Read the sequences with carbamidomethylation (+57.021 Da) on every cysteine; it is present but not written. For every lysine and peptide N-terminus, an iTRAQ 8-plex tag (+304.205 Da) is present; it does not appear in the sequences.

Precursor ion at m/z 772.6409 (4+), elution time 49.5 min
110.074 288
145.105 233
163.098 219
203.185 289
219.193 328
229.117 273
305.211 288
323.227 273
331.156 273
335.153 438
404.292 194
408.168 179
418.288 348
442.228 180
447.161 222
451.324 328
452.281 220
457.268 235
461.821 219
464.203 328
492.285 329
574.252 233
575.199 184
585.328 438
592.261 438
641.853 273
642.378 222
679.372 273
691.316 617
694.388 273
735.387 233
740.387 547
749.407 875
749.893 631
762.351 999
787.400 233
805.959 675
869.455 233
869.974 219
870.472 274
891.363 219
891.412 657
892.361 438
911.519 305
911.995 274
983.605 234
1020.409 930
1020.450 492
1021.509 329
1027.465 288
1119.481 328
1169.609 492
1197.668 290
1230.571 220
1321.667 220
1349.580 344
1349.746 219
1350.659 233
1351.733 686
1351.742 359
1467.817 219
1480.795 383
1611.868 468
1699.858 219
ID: KMDADLSQLQTEVEEAVQECR - very strong
Modifications: only the fixed ones; Matched intensity: 40%; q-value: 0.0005; Order taken from the database: K1-D3, A4-D5, L6-Q8, T11-V13, Q18-E19, C20-R21
Fragment matches:
  305.211 intact tag
  335.153 y2
  447.161 y3-NH3
  492.285 b3++
  574.252 y4-H2O
  585.328 b5++
  592.261 y4
  691.316 y5
  749.407 b8++
  762.351 y6
  805.959 b9++
  869.974 b10++
  870.472 b10++ isotope
  891.412 y7
  911.519 b11-H2O++
  911.995 b11-NH3++
  1020.450 y8
  1349.580 y11
  1351.742 b7-H2O
  1480.795 b8-NH3

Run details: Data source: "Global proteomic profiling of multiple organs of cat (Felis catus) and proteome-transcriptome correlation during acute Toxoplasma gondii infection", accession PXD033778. Taxonomy: Felis catus. Digestion enzyme: trypsin. For these measurements the instrument was TripleTOF 5600.